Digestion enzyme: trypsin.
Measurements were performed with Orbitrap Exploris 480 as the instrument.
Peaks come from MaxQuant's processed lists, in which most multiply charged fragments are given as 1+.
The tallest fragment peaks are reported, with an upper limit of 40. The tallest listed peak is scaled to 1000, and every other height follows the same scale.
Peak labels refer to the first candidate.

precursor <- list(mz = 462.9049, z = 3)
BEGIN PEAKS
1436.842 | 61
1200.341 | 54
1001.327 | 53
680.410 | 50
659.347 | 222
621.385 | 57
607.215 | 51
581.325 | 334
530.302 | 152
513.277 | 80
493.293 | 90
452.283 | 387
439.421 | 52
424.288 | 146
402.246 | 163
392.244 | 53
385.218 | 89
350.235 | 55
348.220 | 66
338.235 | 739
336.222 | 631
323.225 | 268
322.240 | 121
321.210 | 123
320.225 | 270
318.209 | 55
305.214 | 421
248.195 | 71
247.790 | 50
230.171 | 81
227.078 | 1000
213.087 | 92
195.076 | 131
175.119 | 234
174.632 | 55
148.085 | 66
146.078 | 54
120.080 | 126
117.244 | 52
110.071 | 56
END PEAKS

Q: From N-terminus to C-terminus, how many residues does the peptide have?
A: Peptide length = 8 residues.

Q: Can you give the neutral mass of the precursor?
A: Evaluating 3 × (m/z − 1.00728) gives 1385.693 Da.

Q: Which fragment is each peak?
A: 175.12 (y1 +R); 402.25 (y3 +NL); 530.30 (y4 +Q); 659.35 (y5 +E); 452.28 (b1 +[+304.2071]-F); 581.33 (b2 +E); 385.22 (y3-NH3); 513.28 (y4-NH3); 424.29 (a1); 120.08 (immonium F); 305.21 (whole tag)

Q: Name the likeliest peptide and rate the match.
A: [+304.2071]-FEM[+15.9949]EQNLR (high, 99%)

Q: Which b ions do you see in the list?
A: b1 and b2.

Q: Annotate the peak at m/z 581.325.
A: The ion at m/z 581.325 is b2, corresponding to the first 2 residues (FE), charge 1+.

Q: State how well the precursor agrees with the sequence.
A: Calculated m/z: 462.9051; error: -0.4 ppm.